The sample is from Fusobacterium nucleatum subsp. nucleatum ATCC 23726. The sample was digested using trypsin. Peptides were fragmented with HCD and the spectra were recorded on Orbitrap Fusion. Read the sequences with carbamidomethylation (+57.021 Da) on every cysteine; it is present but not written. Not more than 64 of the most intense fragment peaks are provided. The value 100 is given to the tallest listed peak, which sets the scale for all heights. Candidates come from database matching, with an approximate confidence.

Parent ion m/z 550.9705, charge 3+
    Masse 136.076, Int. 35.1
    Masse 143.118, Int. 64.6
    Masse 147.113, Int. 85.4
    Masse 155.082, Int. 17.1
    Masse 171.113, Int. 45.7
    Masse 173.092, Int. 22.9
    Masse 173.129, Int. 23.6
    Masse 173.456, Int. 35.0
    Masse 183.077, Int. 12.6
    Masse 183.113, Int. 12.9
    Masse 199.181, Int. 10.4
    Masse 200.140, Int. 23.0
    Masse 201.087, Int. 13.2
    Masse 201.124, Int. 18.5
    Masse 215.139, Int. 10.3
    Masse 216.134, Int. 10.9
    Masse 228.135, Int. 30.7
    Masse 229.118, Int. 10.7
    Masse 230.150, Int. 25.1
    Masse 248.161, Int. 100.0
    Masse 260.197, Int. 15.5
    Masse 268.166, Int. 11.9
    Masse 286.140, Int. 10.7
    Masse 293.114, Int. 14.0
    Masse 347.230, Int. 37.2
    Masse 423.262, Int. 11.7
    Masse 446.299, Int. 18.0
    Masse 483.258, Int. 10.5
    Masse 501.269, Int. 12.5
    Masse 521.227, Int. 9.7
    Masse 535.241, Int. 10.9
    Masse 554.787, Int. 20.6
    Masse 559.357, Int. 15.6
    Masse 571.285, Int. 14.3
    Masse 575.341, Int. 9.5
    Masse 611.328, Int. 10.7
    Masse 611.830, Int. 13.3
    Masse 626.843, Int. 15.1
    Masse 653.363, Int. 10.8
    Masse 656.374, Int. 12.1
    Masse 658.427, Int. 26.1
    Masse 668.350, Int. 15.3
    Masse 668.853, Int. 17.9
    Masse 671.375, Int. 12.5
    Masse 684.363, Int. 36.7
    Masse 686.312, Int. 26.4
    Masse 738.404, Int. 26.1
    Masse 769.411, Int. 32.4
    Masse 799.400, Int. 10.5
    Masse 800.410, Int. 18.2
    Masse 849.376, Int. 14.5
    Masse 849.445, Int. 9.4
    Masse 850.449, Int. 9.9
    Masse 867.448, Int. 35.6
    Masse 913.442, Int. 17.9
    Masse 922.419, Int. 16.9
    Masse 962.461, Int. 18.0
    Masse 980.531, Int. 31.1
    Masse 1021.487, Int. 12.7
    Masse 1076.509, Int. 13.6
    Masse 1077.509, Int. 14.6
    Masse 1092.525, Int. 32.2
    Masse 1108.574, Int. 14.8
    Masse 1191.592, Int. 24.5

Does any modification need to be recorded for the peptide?
No, nothing to report.

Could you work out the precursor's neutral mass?
Applying (m/z − 1.00728) × 3 yields 1649.890 Da.

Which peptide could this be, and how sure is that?
IGIDGSKLEYEVVTK (99%)

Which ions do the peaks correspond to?
immonium Y: 136.076
a2: 143.118
y1: 147.113
b2: 171.113
internal VT-CO: 173.129
internal VT-H2O: 183.113
internal VT: 201.124
y4-NH3^2+: 215.139
internal SK: 216.134
internal ID: 229.118
y2-H2O: 230.150
y2: 248.161
internal GID: 286.140
internal EY: 293.114
y3: 347.230
y4: 446.299
internal EYEV: 521.227
internal LEYE: 535.241
y5: 575.341
y11^2+: 626.843
b7-H2O: 653.363
b7: 671.375
y12^2+: 684.363
y6: 738.404
y14^2+: 769.411
y7-H2O: 849.445
y7-H2O isotope: 850.449
y7: 867.448
y8: 980.531

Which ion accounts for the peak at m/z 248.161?
The annotation at m/z 248.161 is y2, which stands for the last 2 residues (TK), charge 1+.

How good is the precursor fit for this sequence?
We calculate m/z 550.9698, so the error is +1.3 ppm.

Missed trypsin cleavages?
1 in total, after K7.